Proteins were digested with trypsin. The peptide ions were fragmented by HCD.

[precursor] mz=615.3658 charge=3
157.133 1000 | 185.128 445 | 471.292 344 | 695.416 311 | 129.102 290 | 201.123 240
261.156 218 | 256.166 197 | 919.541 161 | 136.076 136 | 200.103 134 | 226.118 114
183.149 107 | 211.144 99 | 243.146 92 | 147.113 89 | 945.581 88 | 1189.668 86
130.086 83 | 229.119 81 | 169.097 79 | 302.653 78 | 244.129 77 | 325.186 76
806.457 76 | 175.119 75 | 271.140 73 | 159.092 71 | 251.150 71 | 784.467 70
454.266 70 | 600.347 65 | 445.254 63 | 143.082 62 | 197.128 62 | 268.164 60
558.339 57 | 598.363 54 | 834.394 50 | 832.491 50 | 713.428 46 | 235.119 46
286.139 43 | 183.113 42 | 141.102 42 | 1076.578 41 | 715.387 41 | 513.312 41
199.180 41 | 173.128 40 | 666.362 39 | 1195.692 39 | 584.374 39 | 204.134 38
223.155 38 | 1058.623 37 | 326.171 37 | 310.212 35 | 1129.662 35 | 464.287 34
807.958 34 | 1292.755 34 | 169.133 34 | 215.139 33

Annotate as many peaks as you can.
129.102 (y1-H2O), 130.086 (y1-NH3), 141.102 (int(AP-CO)), 143.082 (int(AA)), 147.113 (y1), 157.133 (a2), 169.097 (int(AP)), 183.149 (int(LP-CO)), 185.128 (b2), 197.128 (int(IT-H2O)), 200.103 (int(AAG)), 211.144 (int(LP)), 215.139 (int(IT)), 223.155 (int(HI-CO)), 226.118 (int(GAP)), 235.119 (int(PH)), 243.146 (y2-H2O), 244.129 (y2-NH3), 251.150 (int(HI)), 256.166 (b3), 261.156 (y2), 271.140 (int(AAGA)), 325.186 (int(PLN)), 445.254 (int(PPHI)), 454.266 (y4-NH3), 464.287 (y8-H2O²⁺), 471.292 (y4), 558.339 (int(PPHII)), 584.374 (y5), 598.363 (y10²⁺), 695.416 (y12²⁺), 832.491 (y7), 945.581 (y8)

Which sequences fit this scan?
{"AIAAGAPPHIITFLPLNK": "very strong"}

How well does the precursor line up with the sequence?
A theoretical m/z of 615.3646 puts the error at +1.9 ppm.

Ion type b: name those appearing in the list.
b2 and b3.